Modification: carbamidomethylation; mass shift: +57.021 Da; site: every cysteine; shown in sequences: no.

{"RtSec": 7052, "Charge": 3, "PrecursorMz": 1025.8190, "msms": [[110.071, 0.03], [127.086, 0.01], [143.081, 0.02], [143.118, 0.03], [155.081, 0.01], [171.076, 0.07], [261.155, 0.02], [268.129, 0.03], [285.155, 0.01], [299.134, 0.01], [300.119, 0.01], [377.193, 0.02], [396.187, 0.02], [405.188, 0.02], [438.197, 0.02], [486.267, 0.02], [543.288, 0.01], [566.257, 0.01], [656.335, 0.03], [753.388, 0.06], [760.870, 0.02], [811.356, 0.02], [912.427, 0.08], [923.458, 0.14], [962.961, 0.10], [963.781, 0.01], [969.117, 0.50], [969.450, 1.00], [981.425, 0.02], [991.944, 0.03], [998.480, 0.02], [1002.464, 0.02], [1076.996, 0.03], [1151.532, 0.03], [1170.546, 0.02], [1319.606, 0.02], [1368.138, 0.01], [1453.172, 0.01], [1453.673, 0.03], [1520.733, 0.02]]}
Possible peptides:
1. GLP[Oxidation]GPP[Oxidation]GQSGEAAPP[Oxidation]GHP[Oxidation]GEQGIP[Oxidation]GPP[Oxidation]GPQGGK: 35%
2. other: 65%
Measured neutral mass: 3074.435 Da
Ion assignments: 261.155 y3, 486.267 y5, 543.288 y6, 656.335 y7, 753.388 y8, 923.458 y10, 1520.733 y16, 760.870 y16^2, 962.961 y20^2, 998.480 y21^2, 1170.546 y25^2, 1319.606 y28^2, 1368.138 y29^2, 1453.172 y31^2, 969.117 y31^3, 1151.532 b13, 991.944 b21^2, 1076.996 b23^2, 143.118 a2, 268.129 P[Oxidation]GP internal, 299.134 P[Oxidation]GQ internal, 300.119 P[Oxidation]GE internal, 396.187 PP[Oxidation]GQ internal, 405.188 PP[Oxidation]GH internal, 438.197 P[Oxidation]GPP[Oxidation]G internal, 566.257 P[Oxidation]GPP[Oxidation]GQ internal, 110.071 H immonium, 969.450 y31^3 M+1, 1453.673 y31^2 M+1

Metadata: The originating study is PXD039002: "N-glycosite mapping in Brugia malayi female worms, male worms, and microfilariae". Derived from Brugia malayi. Recorded for this sample: material: whole worms; time: adult male; treatment: PNGase F deglycosylation in 18O water; extract: total tryptic peptides (no enrichment). Protein digestion was performed with trypsin. Tandem mass spectra were obtained on Q Exactive.